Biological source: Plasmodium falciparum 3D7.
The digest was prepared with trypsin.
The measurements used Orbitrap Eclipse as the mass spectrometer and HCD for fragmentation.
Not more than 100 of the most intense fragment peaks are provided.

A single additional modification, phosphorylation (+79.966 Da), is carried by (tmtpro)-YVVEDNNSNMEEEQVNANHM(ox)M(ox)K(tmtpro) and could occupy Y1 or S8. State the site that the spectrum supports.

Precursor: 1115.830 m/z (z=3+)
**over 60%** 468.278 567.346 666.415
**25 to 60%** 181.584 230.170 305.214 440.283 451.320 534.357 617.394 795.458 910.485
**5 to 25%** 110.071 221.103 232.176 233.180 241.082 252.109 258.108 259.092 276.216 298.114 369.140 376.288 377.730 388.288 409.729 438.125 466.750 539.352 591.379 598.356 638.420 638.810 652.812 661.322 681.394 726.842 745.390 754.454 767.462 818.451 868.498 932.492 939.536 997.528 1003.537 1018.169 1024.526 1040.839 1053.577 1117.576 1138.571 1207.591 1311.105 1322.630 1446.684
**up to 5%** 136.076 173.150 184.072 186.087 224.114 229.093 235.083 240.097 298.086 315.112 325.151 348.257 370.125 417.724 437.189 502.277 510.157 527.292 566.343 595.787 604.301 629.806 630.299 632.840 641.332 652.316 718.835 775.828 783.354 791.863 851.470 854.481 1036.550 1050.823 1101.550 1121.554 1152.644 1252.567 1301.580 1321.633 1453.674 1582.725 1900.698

The peptide is (tmtpro)-YVVEDNNS(ph)NMEEEQVNANHM(ox)M(ox)K(tmtpro), with the modification on S8. The ions b1 at 468.278, b2 at 567.346 and b3 at 666.415 fit S8 and not Y1.

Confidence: 99%
Matched peaks: [(468.28, "b1"), (567.35, "b2"), (666.42, "b3"), (910.49, "b5"), (451.32, "y1"), (305.21, "cleaved tag"), (534.36, "y2-CH4SO"), (795.46, "b4"), (440.28, "a1"), (681.39, "y3-CH4SO"), (110.07, "immonium H"), (1138.57, "b7"), (539.35, "a2"), (1024.53, "b6"), (818.45, "y4-CH4SO"), (1117.58, "y7-CH4SO"), (598.36, "y2"), (932.49, "y5-CH4SO"), (241.08, "internal-EE-H2O"), (638.42, "a3"), (1207.59, "b8-H3PO4"), (1322.63, "b9-H3PO4 M+1"), (252.11, "internal-NH"), (1003.54, "y6-CH4SO"), (745.39, "y3"), (258.11, "internal-EQ"), (259.09, "internal-EE"), (767.46, "a4"), (136.08, "immonium Y"), (1321.63, "b9-H3PO4"), (229.09, "internal-NN"), (240.10, "internal-EQ-H2O"), (186.09, "internal-NA"), (1121.55, "b7-NH3"), (224.11, "internal-NH-CO"), (437.19, "internal-NANH")]